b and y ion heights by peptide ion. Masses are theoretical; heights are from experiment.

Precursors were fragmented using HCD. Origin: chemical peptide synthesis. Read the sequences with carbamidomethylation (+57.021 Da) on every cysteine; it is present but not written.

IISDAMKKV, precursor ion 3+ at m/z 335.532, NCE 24
* 118.086(290) <y1>
* 227.175(70) <b2>
* 246.181(120) <y2>
* 288.681(120) <y5++>
* 314.207(300) <b3>
* 346.194(90) <y6++>
* 374.276(90) <y3>
* 389.710(999) <y7++>
* 446.252(829) <y8++>
* 505.317(100) <y4>
* 576.354(170) <y5>
* 691.381(250) <y6>
* 778.413(420) <y7>

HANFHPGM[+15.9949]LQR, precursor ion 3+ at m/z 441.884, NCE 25
* 175.119(40) <y1>
* 209.103(90) <b2>
* 303.178(10) <y2>
* 304.140(210) <b5++>
* 323.146(40) <b3>
* 352.667(10) <b6++>
* 359.189(999) <y6++>
* 381.178(40) <b7++>
* 416.262(30) <y3>
* 427.719(40) <y7++>
* 454.695(30) <b8++>
* 470.215(280) <b4>
* 501.253(10) <y8++>
* 511.237(20) <b9++>
* 558.274(80) <y9++>
* 563.297(50) <y4>
* 575.267(10) <b10++>
* 593.793(210) <y10++>
* 607.274(390) <b5>
* 620.318(130) <y5>
* 717.371(320) <y6>

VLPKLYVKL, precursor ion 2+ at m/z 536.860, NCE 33
* 132.102(170) <y1>
* 213.160(280) <b2>
* 260.197(260) <y2>
* 359.265(80) <y3>
* 382.257(50) <y6++>
* 430.784(999) <y7++>
* 487.326(150) <y8++>
* 522.329(110) <y4>
* 635.413(190) <y5>
* 714.455(90) <b6>
* 763.508(120) <y6>
* 860.560(919) <y7>
* 973.644(40) <y8>

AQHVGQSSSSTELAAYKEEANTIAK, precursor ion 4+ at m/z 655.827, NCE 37
* 147.113(450) <y1>
* 200.103(130) <b2>
* 218.150(769) <y2>
* 331.234(200) <y3>
* 337.162(999) <b3>
* 354.675(70) <b7++>
* 432.282(130) <y4>
* 436.230(470) <b4>
* 493.252(250) <b5>
* 502.275(290) <y9++>
* 546.325(120) <y5>
* 580.300(40) <y16+++>
* 583.806(190) <y10++>
* 617.362(270) <y6>
* 619.325(240) <y11++>
* 621.310(470) <b6>
* 654.843(420) <y12++>
* 692.329(110) <b14++>
* 708.342(250) <b7>
* 711.385(320) <y13++>
* 746.404(320) <y7>
* 775.907(200) <y14++>
* 795.374(80) <b8>
* 826.430(170) <y15++>
* 869.947(150) <y16++>
* 875.447(719) <y8>
* 882.406(60) <b9>
* 913.463(90) <y17++>
* 956.979(50) <y18++>
* 1003.542(420) <y9>
* 1166.605(300) <y10>
* 1199.529(80) <b12>
* 1237.642(260) <y11>
* 1308.679(140) <y12>

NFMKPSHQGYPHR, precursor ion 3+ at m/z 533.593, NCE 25
* 175.119(90) <y1>
* 205.119(20) <y3++>
* 261.131(30) <b4++>
* 262.119(230) <b2>
* 312.178(20) <y2>
* 379.191(80) <y6++>
* 393.159(100) <b3>
* 409.231(210) <y3>
* 421.703(80) <b7++>
* 447.720(60) <y7++>
* 485.732(210) <b8++>
* 491.236(40) <y8++>
* 514.243(60) <b9++>
* 539.763(839) <y9++>
* 572.294(40) <y4>
* 595.774(60) <b10++>
* 603.810(340) <y10++>
* 629.315(300) <y5>
* 669.330(999) <y11++>
* 712.830(50) <b12++>
* 742.864(130) <y12++>
* 757.374(140) <y6>
* 842.398(120) <b7>
* 1078.518(50) <y9>

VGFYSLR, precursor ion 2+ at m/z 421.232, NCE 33
* 157.097(100) <b2>
* 175.119(250) <y1>
* 288.203(40) <y2>
* 375.235(240) <y3>
* 538.298(529) <y4>
* 685.367(290) <y5>
* 742.388(999) <y6>

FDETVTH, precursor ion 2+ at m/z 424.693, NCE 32
* 156.077(999) <y1>
* 257.124(889) <y2>
* 263.103(270) <b2>
* 356.193(170) <y3>
* 457.241(160) <y4>
* 586.283(190) <y5>
* 701.310(310) <y6>

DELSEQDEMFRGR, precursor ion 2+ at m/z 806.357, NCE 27
* 175.119(30) <y1>
* 232.140(60) <y2>
* 245.077(110) <b2>
* 358.161(50) <b3>
* 398.200(170) <y6++>
* 445.193(20) <b4>
* 519.743(190) <y8++>
* 574.235(30) <b5>
* 584.264(20) <y9++>
* 627.780(60) <y10++>
* 666.350(60) <y5>
* 684.322(380) <y11++>
* 702.294(20) <b6>
* 748.844(999) <y12++>
* 795.393(310) <y6>
* 817.321(100) <b7>
* 910.420(20) <y7>
* 1437.595(20) <b12>

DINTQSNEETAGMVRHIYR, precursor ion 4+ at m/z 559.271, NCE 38
* 175.119(849) <y1>
* 229.118(340) <b2>
* 338.182(80) <y2>
* 343.161(80) <b3>
* 422.251(40) <y6++>
* 444.209(90) <b4>
* 451.266(50) <y3>
* 487.771(50) <y7++>
* 516.282(410) <y8++>
* 551.801(539) <y9++>
* 588.325(170) <y4>
* 602.324(999) <y10++>
* 666.846(500) <y11++>
* 731.367(180) <y12++>
* 788.388(160) <y13++>
* 831.904(380) <y14++>
* 895.934(110) <y15++>

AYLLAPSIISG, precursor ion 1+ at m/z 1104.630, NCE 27
* 235.108(50) <b2>
* 276.155(10) <y3>
* 348.192(220) <b3>
* 389.239(20) <y4>
* 461.276(210) <b4>
* 532.313(360) <b5>
* 573.324(999) <y6>
* 629.366(30) <b6>
* 644.361(210) <y7>
* 716.398(80) <b7>
* 757.445(30) <y8>
* 829.482(150) <b8>
* 870.529(10) <y9>
* 942.566(100) <b9>
* 1029.598(30) <b10>

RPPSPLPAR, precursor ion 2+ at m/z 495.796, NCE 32
* 175.119(799) <y1>
* 246.156(10) <y2>
* 254.161(60) <b2>
* 268.153(30) <b5++>
* 277.176(30) <y5++>
* 324.695(20) <b6++>
* 343.209(80) <y3>
* 369.219(90) <y7++>
* 373.221(70) <b7++>
* 408.740(30) <b8++>
* 417.745(639) <y8++>
* 438.246(80) <b4>
* 456.293(10) <y4>
* 553.346(140) <y5>
* 640.378(80) <y6>
* 648.383(549) <b6>
* 737.430(300) <y7>
* 745.436(20) <b7>
* 816.473(350) <b8>
* 834.483(999) <y8>

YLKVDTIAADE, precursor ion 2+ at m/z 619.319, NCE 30
* 148.060(599) <y1>
* 263.087(999) <y2>
* 277.155(100) <b2>
* 334.124(170) <y3>
* 360.700(10) <b6++>
* 405.162(140) <y4>
* 405.250(30) <b3>
* 417.242(50) <b7++>
* 452.761(90) <b8++>
* 488.279(10) <b9++>
* 504.318(90) <b4>
* 518.246(10) <y5>
* 545.793(20) <b10++>
* 619.345(250) <b5>
* 720.393(190) <b6>
* 833.477(290) <b7>
* 904.514(250) <b8>
* 961.484(130) <y9>
* 975.551(140) <b9>
* 1074.568(20) <y10>
* 1090.578(100) <b10>